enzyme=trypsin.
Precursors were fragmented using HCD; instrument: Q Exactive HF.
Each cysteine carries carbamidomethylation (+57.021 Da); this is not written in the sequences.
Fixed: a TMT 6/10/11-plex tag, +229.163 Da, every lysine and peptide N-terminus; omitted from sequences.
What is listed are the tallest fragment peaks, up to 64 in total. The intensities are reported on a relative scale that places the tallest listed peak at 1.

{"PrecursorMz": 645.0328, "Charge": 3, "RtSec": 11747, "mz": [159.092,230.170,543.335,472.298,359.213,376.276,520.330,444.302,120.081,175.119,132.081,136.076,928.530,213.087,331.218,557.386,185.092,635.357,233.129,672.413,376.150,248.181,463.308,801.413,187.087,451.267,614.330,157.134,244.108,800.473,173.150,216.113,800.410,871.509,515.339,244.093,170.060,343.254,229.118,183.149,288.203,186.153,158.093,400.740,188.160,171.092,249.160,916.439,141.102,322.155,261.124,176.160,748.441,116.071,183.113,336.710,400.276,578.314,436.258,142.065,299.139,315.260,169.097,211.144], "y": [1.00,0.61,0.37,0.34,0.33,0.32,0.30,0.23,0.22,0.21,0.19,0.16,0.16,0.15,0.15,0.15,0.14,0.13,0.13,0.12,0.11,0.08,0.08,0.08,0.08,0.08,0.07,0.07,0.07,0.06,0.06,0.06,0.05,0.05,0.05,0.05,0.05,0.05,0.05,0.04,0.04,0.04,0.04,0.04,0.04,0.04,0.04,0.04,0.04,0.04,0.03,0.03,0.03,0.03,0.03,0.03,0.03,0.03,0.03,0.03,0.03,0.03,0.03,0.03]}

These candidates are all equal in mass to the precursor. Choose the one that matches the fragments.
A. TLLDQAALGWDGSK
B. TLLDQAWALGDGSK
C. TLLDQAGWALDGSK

Choice C (TLLDQAGWALDGSK).

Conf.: very strong
Ion assignments: 159.092 is Imm-W, 230.170 is tag ion, 331.218 is b1, 376.276 is y1, 444.302 is b2, 463.308 is y2, 520.330 is y3, 557.386 is b3, 635.357 is y4, 672.413 is b4, 748.441 is y5, 800.473 is b5, 871.509 is b6, 928.530 is b7